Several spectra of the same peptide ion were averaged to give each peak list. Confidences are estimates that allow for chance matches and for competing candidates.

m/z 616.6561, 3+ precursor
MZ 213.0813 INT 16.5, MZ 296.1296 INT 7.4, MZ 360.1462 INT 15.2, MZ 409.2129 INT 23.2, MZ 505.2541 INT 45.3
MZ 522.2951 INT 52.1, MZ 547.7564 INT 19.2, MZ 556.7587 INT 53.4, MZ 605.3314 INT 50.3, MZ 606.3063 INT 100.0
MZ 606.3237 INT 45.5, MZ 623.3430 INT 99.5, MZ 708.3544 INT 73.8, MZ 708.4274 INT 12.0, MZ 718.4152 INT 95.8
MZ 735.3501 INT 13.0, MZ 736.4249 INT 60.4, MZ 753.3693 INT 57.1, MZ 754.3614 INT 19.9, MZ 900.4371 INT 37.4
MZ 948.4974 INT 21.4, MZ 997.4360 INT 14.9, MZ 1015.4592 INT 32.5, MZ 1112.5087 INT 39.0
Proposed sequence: GTHLLTIPDFFTSAEAK
Confidence in the match: very strong, 99%
Calculated monoisotopic mass: 1846.9465 Da; Backbone bonds with an ion: 10 of 16
Peak assignments: 213.0813 is internal-PD, 296.1296 is b3, 360.1462 is internal-PDF, 409.2129 is b4, 505.2541 is y5, 522.2951 is b5, 547.7564 is y10-H2O^2, 556.7587 is y10^2, 605.3314 is b6-H2O, 606.3063 is y6, 623.3430 is b6, 708.4274 is a7, 718.4152 is b7-H2O, 735.3501 is y7-H2O, 736.4249 is b7, 753.3693 is y7, 754.3614 is y7 13C, 900.4371 is y8, 948.4974 is b9, 1015.4592 is y9, 1112.5087 is y10

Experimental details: Sample: Zea mays. The fragmentation method was CID.